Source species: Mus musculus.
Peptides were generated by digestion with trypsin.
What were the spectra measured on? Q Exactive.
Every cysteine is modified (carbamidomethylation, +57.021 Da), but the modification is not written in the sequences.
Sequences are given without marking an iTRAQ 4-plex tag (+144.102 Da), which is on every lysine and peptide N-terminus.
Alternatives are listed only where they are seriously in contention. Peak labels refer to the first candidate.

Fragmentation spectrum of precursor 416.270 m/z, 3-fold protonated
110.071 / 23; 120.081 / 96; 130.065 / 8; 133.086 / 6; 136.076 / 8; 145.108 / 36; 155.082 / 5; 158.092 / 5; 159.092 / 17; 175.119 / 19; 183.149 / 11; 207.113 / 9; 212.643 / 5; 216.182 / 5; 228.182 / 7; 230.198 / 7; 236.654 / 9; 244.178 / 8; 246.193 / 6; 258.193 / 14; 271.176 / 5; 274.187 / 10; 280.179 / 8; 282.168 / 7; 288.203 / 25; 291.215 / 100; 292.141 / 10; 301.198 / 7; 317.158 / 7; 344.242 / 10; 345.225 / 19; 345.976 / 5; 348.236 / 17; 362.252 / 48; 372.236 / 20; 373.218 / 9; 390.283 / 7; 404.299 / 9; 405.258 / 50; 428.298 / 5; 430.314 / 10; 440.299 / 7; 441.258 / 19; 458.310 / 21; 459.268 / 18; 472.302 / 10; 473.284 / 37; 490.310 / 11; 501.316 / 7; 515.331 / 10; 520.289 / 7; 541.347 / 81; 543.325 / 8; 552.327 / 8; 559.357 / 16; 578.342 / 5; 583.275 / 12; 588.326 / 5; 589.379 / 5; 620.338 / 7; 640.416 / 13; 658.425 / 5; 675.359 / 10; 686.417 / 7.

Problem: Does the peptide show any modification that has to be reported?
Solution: None to report.

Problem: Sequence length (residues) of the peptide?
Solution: Residues: 9.

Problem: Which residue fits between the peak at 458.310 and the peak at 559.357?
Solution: A difference of 101.047 is observed; it matches threonine (T), residue mass 101.048.

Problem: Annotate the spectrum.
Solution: 145.108 whole tag, 230.198 a1, 258.193 b1, 274.187 y1-NH3, 291.215 y1, 344.242 y2-H2O, 345.225 b2, 362.252 y2, 430.314 a3, 440.299 b3-H2O, 458.310 b3, 472.302 y3-H2O, 473.284 y3-NH3, 490.310 y3, 541.347 b4-H2O, 559.357 b4, 589.379 y4, 640.416 b5-H2O, 658.425 b5

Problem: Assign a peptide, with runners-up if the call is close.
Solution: LSITVVQAK (confidence 0.99)